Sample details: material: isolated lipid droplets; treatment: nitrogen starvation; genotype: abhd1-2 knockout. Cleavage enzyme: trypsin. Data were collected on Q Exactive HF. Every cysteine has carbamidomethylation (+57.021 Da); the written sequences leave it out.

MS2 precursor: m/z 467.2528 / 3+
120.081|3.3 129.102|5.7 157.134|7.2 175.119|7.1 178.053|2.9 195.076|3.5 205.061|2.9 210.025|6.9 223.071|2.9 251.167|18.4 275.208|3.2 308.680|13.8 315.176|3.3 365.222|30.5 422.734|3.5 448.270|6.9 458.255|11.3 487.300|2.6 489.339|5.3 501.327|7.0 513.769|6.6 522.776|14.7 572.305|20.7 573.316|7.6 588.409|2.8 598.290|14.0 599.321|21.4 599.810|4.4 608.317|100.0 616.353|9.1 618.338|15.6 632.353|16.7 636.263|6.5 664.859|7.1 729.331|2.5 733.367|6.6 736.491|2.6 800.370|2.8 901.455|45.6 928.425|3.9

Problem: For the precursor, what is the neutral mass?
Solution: With 1.00728 as the proton mass, (m/z − 1.00728) × 3 = 1398.737 Da.

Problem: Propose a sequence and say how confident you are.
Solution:
1) ALASRPADMAQLR (confidence 0.99)

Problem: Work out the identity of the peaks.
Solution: 608.317 y11++ | 901.455 y8 | 618.338 y5 | 157.134 a2 | 664.859 y12++ | 175.119 y1 | 733.367 y6 | 599.810 y11-NH3++ | 315.176 internal ASR | 487.300 y4